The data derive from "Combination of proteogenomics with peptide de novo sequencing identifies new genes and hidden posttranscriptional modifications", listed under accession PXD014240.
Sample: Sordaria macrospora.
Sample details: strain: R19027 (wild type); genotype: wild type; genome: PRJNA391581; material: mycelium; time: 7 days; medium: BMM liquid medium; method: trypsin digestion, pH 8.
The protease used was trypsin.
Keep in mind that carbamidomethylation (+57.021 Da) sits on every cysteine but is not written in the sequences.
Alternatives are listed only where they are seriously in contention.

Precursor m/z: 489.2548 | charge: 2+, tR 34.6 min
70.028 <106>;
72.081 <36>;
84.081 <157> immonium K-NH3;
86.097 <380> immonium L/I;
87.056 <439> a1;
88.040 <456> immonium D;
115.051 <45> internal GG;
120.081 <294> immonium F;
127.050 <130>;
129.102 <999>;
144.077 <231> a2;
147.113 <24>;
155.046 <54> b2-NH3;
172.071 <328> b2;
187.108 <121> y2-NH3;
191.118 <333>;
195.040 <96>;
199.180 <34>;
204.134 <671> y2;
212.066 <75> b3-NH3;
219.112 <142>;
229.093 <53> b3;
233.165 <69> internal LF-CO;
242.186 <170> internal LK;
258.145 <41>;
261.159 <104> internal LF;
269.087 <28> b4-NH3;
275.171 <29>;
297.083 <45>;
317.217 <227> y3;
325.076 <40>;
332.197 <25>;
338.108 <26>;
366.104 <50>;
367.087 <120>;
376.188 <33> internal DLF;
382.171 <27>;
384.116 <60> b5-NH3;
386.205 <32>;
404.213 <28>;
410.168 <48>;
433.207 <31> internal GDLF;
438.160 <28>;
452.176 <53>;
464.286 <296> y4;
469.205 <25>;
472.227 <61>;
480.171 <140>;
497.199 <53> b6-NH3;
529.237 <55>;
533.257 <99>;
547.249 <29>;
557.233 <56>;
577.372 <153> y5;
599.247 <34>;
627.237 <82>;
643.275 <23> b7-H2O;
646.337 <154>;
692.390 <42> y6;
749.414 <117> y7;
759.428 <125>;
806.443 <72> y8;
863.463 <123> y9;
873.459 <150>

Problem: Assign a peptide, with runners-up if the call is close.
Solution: {"NGGGDLFLKG": 0.99}